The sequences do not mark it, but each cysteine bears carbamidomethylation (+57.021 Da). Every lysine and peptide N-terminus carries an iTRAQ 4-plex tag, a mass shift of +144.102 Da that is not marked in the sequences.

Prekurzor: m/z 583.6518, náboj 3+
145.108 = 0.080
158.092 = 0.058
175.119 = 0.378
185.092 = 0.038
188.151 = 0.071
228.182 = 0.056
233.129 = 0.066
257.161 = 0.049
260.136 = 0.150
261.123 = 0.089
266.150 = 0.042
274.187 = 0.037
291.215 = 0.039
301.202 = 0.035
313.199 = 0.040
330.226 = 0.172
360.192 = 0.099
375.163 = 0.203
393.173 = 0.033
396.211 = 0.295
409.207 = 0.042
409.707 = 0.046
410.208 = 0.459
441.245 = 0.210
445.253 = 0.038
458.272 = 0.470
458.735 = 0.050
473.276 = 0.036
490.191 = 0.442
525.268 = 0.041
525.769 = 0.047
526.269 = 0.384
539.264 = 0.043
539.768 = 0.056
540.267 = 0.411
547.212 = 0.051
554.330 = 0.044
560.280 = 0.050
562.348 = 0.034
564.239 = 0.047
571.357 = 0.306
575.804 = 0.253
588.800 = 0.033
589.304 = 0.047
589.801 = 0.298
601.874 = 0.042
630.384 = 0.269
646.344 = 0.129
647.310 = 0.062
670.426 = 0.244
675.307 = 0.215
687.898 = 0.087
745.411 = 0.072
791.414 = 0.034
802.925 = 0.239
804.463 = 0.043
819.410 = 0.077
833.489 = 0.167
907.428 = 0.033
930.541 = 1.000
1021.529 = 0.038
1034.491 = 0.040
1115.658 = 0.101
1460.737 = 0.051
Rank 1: DDN(deam)GKPYVLPSVR [99%]
Modifications: deamidation on N3
Calculated monoisotopic mass: 1747.9348 Da
Precursor error: -0.7 ppm
Backbone bonds with an ion: 11 of 12
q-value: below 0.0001
Identified fragments: y8+ 930.541 | y4+ 458.272 | b5++ 410.208 | b3+ 490.191 | b7++ 540.267 | y1+ 175.119 | y5+ 571.357 | b8++ 589.801 | y10++ 630.384 | y6+ 670.426 | y4-NH3+ 441.245 | b2+ 375.163 | internal GK 330.226 | y7+ 833.489 | b1+ 260.136 | b9++ 646.344 | internal PYV 360.192 | internal PY 261.123 | y11++ 687.898 | tag ion 145.108 | b5+ 819.410 | y12++ 745.411 | internal PY-CO 233.129 | y1-NH3+ 158.092 | b4+ 547.212 | internal DN(deam)GK 560.280 | b6++ 458.735 | y2-NH3+ 257.161 | y5-NH3+ 554.330 | y9++ 601.874 | internal PS 185.092 | internal N(deam)GK 445.253 | y2+ 274.187 | internal PYVL 473.276 | a5+ 791.414

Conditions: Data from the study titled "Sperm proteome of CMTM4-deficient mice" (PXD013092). The specimen is from Mus musculus. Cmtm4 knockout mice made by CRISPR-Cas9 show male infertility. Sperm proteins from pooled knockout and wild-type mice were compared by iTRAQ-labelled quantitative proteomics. The sample: material: sperm; itraq mix: Cmtm4 knockout and wild type. The protease here was trypsin. The instrument used was Q Exactive.